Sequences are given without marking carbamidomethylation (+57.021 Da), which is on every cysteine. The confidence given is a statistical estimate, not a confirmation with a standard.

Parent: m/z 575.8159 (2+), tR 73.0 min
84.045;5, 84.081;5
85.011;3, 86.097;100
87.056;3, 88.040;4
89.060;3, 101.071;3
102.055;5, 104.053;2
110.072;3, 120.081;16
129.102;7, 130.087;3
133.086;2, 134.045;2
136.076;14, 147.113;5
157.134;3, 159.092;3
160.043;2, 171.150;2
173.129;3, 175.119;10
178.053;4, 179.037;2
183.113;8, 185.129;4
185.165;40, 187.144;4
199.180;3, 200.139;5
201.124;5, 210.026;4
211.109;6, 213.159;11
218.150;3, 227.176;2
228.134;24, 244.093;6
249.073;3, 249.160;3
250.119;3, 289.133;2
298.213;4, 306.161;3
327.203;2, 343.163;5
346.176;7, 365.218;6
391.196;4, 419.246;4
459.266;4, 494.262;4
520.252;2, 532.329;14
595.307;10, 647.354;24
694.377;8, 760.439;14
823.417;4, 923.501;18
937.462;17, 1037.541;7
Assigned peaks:
| m/z | ion |
|---|---|
| 175.119 | y1 |
| 306.161 | y2 |
| 419.246 | y3 |
| 532.329 | y4 |
| 647.354 | y5 |
| 760.439 | y6 |
| 923.501 | y7 |
| 1037.541 | y8 |
| 228.134 | b2 |
| 391.196 | b3 |
| 289.133 | y2-NH3 |
| 211.109 | b2-NH3 |
| 200.139 | a2 |
| 199.180 | internal IL-CO |
| 227.176 | internal IL |
| 86.097 | imm(L/I) |
| 87.056 | imm(N) |
| 88.040 | imm(D) |
| 104.053 | imm(M) |
| 136.076 | imm(Y) |
Putative peptide: LNYLDILMR, very high, 99%
Mods: none; Intensity explained: 51%; Backbone bonds with an ion: 8 of 8; Protein match: Integrin alpha-6 (ITGA6, P23229); Position in protein: 1007-1015; Neutral mass: 1149.617 Da; Order not fixed by the main ion series: none

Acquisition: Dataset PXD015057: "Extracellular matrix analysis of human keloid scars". The sample derives from Homo sapiens. Conditions of this sample: material: dermis (de-epithelialized skin); extract: 0.5 M sodium chloride (loosely bound ECM fraction). Peptides were generated by digestion with trypsin. MS instrument: Q Exactive.